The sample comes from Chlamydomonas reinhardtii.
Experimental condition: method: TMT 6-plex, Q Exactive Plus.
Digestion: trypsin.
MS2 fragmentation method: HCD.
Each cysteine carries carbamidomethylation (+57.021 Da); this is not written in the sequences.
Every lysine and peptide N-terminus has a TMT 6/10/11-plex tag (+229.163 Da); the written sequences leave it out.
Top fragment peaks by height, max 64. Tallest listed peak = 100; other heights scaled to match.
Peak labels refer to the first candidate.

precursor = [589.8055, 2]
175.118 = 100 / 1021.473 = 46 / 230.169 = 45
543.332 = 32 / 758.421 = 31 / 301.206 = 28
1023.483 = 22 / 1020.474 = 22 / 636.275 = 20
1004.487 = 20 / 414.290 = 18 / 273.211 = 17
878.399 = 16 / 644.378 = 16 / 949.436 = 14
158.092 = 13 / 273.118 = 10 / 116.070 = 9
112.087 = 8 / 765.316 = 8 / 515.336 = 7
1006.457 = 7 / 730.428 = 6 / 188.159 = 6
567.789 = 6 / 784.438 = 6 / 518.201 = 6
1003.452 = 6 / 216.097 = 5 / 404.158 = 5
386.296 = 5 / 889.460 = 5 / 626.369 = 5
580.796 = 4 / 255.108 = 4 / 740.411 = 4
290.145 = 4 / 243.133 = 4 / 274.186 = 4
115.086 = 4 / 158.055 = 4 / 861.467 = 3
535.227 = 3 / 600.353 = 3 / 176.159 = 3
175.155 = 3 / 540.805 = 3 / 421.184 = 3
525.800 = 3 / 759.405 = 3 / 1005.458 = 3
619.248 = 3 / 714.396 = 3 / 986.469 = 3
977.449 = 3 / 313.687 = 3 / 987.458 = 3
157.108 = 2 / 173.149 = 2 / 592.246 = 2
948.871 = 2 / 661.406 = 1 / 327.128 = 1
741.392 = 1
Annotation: 175.118 y1 | 290.145 y2 | 421.184 y3 | 535.227 y4 | 636.275 y5 | 765.316 y6 | 878.399 y7 | 301.206 b1 | 414.290 b2 | 543.332 b3 | 644.378 b4 | 758.421 b5 | 889.460 b6 | 1004.487 b7 | 157.108 y1-H2O | 158.092 y1-NH3 | 273.118 y2-NH3 | 404.158 y3-NH3 | 518.201 y4-NH3 | 619.248 y5-NH3 | 626.369 b4-H2O | 740.411 b5-H2O | 741.392 b5-NH3 | 986.469 b7-H2O | 987.458 b7-NH3 | 273.211 a1 | 386.296 a2 | 515.336 a3 | 730.428 a5 | 861.467 a6 | 580.796 parent-H2O²⁺ | 216.097 int(TN) | 243.133 int(LE) | 112.087 imm R-NH3 | 230.169 tag ion
Likeliest peptide: ALETNMDR, almost certain
Formula: C45[13C]4H84N13[15N]O17S
Calculated monoisotopic mass: 1177.5964 Da
Error: +0.0 ppm
Share of listed intensity explained: 70%
Residues the ladder does not order: none